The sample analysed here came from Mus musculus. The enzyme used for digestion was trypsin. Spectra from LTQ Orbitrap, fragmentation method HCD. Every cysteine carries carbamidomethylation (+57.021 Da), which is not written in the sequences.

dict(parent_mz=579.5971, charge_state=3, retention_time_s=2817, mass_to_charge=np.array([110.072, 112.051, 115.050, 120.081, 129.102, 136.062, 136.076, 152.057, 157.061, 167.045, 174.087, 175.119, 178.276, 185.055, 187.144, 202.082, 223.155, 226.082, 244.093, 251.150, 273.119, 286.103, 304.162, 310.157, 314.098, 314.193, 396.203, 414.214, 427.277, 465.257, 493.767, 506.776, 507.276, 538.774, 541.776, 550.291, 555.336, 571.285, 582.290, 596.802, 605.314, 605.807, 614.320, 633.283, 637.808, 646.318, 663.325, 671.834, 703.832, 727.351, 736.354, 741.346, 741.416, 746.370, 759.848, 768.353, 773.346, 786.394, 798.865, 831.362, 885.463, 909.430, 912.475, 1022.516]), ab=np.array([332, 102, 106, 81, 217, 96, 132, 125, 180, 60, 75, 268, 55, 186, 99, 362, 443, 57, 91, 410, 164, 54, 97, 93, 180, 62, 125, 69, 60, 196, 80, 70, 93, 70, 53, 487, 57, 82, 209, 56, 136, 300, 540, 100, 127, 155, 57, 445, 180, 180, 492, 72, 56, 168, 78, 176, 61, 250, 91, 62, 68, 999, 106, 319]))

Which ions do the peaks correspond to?
a2 174.09
y1 175.12
b2-NH3 185.06
b2 202.08
b3-NH3 314.10
y2-NH3 314.19
y3-NH3 427.28
y7^2 465.26
y8-CH4SO^2 506.78
y8^2 538.77
y9-CH4SO^2 550.29
y4-NH3 555.34
y9^2 582.29
y10-CH4SO^2 614.32
y10-NH3^2 637.81
y10^2 646.32
y11-CH4SO^2 671.83
y11^2 703.83
y12-CH4SO^2 736.35
y5-NH3 741.42
y12-NH3^2 759.85
y12^2 768.35
y7-NH3 912.48

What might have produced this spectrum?
SNEDQSM(ox)GNWQIRR
P(correct): 99%
Probable co-eluting peptide: HLYLAEEER [z=2] - b2 251.15, y2 304.16, b3 414.21, y5 633.28, y6 746.37, y7 909.43, y8 1022.52